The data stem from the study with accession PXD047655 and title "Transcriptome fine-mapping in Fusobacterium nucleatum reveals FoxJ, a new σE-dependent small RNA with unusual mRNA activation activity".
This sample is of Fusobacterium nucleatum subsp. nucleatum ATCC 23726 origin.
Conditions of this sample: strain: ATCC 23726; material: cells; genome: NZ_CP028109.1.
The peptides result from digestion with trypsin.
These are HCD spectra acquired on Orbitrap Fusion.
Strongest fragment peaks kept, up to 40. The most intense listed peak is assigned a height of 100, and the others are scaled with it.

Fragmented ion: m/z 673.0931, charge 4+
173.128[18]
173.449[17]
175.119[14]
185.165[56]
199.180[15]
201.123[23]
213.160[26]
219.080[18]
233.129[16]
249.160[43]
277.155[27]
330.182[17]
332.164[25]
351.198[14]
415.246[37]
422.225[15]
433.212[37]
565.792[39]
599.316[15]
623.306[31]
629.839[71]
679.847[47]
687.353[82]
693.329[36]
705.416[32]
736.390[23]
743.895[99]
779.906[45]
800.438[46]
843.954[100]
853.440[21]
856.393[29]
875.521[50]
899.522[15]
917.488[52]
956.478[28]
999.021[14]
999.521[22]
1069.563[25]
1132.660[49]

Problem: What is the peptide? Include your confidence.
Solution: M[Oxidation]AITPYYFSLIDLNSDRC[Carbamidomethyl]PIRK
How sure: confident
Not ruled out: none in contention

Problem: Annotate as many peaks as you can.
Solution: 843.954 y14++, 743.895 y12++, 687.353 y11++, 629.839 y10++, 917.488 y15++, 800.438 y13++, 415.246 y6++, 433.212 b4, 693.329 b6, 856.393 b7, 332.164 b3, 201.123 int(SL), 999.521 y16++ iso1, 219.080 b2, 173.128 int(SL-CO), 999.021 y16++
Probably mixed in: VLSGLGIAIVSTSK, 2+, precursor 672.91. Ions: 213.160 b2, 422.225 y4, 705.416 y7, 875.521 y9, 1132.660 y12